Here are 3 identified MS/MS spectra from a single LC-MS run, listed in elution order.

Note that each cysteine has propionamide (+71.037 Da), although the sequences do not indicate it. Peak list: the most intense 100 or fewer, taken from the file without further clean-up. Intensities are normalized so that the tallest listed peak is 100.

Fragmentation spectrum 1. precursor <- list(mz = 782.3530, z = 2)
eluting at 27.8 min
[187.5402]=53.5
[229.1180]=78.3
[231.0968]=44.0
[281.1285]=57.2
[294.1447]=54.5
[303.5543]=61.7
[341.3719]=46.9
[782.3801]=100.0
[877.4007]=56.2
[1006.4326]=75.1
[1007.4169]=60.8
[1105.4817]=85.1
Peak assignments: 1105.4817 = y10, 1006.4326 = y9, 877.4007 = y8, 231.0968 = b2
Best match: ETVEVEATEGNEEK 90%

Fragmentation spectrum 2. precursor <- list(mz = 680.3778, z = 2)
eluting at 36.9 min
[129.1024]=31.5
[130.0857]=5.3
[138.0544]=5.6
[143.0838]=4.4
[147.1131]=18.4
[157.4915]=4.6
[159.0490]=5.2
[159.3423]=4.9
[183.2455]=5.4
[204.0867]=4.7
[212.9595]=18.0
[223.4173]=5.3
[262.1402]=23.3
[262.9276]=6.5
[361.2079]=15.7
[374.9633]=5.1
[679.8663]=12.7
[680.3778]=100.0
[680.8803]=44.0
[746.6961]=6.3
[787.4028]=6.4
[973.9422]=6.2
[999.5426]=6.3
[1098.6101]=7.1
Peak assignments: 680.3778 = precursor(2+), 680.8803 = precursor(2+) isotope, 129.1024 = y1-H2O, 262.1402 = y2, 147.1131 = y1, 361.2079 = y3, 1098.6101 = b11, 787.4028 = b8, 999.5426 = b10, 130.0857 = y1-NH3
Best match: KGGDQTSLLVVDK 90%

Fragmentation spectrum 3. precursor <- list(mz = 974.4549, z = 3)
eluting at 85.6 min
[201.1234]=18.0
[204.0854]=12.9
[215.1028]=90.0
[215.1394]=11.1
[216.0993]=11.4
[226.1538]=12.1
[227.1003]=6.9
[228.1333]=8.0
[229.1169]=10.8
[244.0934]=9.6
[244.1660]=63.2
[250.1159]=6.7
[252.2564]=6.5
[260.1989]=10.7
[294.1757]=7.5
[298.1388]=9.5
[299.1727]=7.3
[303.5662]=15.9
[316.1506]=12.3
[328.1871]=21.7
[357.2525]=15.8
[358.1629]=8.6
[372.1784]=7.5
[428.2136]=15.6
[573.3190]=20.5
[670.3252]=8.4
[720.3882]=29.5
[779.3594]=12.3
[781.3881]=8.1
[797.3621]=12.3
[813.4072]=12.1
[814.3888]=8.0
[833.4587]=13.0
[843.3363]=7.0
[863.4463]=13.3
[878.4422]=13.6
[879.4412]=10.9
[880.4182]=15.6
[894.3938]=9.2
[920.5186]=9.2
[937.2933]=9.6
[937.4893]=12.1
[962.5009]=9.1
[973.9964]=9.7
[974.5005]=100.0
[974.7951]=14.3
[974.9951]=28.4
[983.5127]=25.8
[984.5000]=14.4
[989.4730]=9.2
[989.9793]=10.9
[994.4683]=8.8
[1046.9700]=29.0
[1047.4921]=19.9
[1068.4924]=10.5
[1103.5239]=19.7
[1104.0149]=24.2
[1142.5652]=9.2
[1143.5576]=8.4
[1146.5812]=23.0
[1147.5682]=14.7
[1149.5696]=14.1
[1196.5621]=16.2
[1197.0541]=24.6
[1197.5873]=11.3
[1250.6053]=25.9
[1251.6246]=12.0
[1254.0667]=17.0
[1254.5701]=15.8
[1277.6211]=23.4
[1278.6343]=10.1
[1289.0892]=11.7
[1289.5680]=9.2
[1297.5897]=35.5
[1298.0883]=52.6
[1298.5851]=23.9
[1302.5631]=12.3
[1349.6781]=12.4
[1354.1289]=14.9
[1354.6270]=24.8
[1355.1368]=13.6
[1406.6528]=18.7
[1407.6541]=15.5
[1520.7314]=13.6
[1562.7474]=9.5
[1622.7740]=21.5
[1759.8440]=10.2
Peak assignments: 215.1028 = b2, 244.1660 = y2, 1298.0883 = y23(2+) isotope, 1297.5897 = y23(2+), 720.3882 = y6, 1046.9700 = y19(2+), 1250.6053 = y11, 1354.6270 = y24(2+) isotope, 1197.0541 = y21(2+) isotope, 1298.5851 = y23(2+) 2nd isotope, 328.1871 = b3, 1622.7740 = y15, 573.3190 = y5, 1103.5239 = y20(2+), 201.1234 = int(LS), 1254.0667 = y22(2+), 1196.5621 = y21(2+), 357.2525 = y3, 1254.5701 = y22(2+) isotope, 880.4182 = y16(2+), 1354.1289 = y24(2+), 1149.5696 = y10, 1355.1368 = y24(2+) 2nd isotope, 833.4587 = y7, 1349.6781 = y12, 316.1506 = int(LSD), 226.1538 = y2-H2O, 1289.0892 = y23-NH3(2+), 989.9793 = y18(2+) isotope, 229.1169 = int(LD), 1759.8440 = y16, 298.1388 = int(LSD-H2O), 920.5186 = y8, 989.4730 = y18(2+)
Best match: DVLSDWLDSMHGSEVTDNSIFSELPK 99%

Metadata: Source species: Bos taurus. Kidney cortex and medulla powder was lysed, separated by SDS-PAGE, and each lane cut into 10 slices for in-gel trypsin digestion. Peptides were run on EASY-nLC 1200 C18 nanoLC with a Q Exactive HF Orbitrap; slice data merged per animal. Recorded for this sample: strain: German Holstein; material: kidney cortex and medulla; medium: total mixed ration, 15% crude protein. Protease used: trypsin. Instrument for these spectra: Q Exactive HF.